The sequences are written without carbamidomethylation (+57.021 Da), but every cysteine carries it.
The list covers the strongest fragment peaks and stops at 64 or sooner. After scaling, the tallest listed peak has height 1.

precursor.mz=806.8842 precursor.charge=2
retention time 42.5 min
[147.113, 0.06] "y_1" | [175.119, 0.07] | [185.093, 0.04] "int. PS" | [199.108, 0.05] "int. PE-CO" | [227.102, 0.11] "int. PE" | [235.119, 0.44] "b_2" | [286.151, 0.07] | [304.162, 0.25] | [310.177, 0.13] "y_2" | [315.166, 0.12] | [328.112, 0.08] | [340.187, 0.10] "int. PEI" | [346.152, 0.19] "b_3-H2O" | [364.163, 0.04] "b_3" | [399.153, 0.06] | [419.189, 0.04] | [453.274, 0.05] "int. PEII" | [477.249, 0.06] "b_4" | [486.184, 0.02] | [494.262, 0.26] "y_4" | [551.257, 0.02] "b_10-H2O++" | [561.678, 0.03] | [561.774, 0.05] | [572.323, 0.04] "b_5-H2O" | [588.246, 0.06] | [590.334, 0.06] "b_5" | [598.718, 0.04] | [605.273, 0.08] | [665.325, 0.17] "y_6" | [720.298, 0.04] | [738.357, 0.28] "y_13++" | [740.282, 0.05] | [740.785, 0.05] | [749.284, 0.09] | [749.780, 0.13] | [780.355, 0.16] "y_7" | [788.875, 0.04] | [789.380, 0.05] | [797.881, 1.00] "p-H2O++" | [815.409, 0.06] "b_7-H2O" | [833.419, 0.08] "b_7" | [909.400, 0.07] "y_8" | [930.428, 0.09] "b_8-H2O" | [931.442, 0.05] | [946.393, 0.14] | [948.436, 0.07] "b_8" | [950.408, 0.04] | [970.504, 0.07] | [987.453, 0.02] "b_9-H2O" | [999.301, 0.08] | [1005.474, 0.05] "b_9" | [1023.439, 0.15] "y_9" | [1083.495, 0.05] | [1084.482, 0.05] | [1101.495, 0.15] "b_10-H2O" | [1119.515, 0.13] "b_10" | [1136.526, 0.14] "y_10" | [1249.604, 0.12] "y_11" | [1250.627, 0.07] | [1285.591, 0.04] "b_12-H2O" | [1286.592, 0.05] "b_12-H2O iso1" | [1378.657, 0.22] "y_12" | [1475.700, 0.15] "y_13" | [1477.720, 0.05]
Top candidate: HPEIINEN(+0.98)GNPSYK
Chance of being right: 0.99
Mods: deamidation on N8; Elemental formula: C70H105N19O25; Calculated mass: 1611.7529 Da; Explained intensity: 71%; Bonds covered: 12 of 13; Organism: Homo sapiens

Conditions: Taxon: Homo sapiens. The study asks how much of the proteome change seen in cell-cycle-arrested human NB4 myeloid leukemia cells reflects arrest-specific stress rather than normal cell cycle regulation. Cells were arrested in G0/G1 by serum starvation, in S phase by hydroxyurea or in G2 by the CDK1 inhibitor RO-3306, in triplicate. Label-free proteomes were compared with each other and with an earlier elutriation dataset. Sample conditions: strain: NB4; material: cells; medium: RPMI-1640; method: label-free nanoLC-MS/MS, Q Exactive, Top10 HCD. The experiment used HCD for fragmentation.